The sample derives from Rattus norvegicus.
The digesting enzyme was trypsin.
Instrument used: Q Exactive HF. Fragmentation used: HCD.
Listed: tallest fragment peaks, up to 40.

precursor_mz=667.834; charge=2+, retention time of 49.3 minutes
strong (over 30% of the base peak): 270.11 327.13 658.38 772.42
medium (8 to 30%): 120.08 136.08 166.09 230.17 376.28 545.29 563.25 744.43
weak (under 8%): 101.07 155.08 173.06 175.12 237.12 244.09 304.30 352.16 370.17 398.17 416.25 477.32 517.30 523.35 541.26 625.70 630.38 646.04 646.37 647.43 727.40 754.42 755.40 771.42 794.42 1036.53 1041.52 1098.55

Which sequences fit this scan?
[TMT6plex]-WELNPGDGAF
Confidence in the match: very high

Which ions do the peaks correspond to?
120.08 imm. F
155.08 int PG
166.09 y1
173.06 int GD
230.17 intact tag
237.12 y2
244.09 int DGA
270.11 int PGD
327.13 int PGDG
398.17 int PGDGA
416.25 b1
517.30 a2
545.29 b2
563.25 y6
630.38 a3
658.38 b3
744.43 a4
755.40 b4-NH3
772.42 b4
1041.52 b7
1098.55 b8

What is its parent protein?
Threonine--tRNA ligase 1, cytoplasmic (Tars1, Q5XHY5), residues 502 to 511 (not unique: other genes encoding it, 1).